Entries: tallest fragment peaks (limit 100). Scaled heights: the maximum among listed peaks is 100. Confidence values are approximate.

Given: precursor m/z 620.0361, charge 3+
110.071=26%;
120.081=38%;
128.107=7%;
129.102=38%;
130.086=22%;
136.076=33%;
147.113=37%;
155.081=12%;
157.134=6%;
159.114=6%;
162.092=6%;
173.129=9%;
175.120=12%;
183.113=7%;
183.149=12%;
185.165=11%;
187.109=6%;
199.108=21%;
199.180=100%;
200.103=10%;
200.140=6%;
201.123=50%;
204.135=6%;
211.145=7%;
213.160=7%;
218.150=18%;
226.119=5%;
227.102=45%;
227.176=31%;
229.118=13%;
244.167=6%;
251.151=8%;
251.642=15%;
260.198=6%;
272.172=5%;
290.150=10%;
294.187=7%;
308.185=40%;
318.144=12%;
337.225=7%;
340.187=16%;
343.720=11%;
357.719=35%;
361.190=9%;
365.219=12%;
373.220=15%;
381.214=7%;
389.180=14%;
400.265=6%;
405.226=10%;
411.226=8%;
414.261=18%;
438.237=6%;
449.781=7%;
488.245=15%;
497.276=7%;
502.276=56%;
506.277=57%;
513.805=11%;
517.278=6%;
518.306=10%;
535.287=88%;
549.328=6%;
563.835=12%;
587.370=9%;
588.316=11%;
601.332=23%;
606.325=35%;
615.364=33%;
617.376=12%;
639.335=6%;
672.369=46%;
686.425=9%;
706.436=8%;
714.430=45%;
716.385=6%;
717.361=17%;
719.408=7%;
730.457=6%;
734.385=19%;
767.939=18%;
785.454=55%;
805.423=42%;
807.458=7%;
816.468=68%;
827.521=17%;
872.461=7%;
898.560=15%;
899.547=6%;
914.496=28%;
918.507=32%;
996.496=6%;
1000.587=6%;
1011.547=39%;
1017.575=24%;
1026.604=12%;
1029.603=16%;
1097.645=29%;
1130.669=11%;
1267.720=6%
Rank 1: LLPPGIHIVIAQAPGYAK - 99%
Modifications: none; Elemental formula: C89H144N22O21; Error: -0.6 ppm; Matched intensity: 47%; Bond coverage: 13 of 17; Protein match: Carboxypeptidase Z (CPZ, Q66K79); Species: Homo sapiens; Observed mass: 1857.086 Da; Stretches of unproven order: P4-I6, H7-I8
Identified fragments:
* 110.07 = imm(H)
* 129.10 = y(1)-H2O
* 130.09 = y(1)-NH3
* 136.08 = imm(Y)
* 147.11 = y(1)
* 199.18 = a(2)
* 200.14 = y(2)-H2O
* 201.12 = y(2)-NH3
* 218.15 = y(2)
* 226.12 = internal APG
* 227.18 = b(2)
* 318.14 = internal PGY
* 365.22 = internal LPPG
* 381.21 = y(3)
* 389.18 = internal APGY
* 405.23 = internal PGIH
* 438.24 = y(4)
* 502.28 = internal PPGIH
* 518.31 = internal PGIHI
* 535.29 = y(5)
* 606.33 = y(6)
* 615.36 = internal PPGIHI
* 617.38 = internal PGIHIV
* 717.36 = y(7)-NH3
* 734.39 = y(7)
* 767.94 = y(15)++
* 805.42 = y(8)
* 816.47 = y(16)++
* 918.51 = y(9)
* 1017.58 = y(10)
* 1267.72 = y(12)

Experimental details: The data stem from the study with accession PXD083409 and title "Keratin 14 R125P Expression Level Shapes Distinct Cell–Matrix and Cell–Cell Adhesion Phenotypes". The biological source of the sample is Homo sapiens. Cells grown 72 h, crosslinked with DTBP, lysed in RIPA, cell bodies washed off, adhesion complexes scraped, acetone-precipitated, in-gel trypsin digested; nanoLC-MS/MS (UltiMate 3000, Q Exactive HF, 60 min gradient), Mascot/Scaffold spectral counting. Sample details: material: integrin adhesion complexes from keratinocytes; time: 72 h culture; extract: DTBP-crosslinked integrin adhesion complex isolation, in-gel trypsin digestion. The digesting enzyme was trypsin. Source instrument: Q Exactive HF.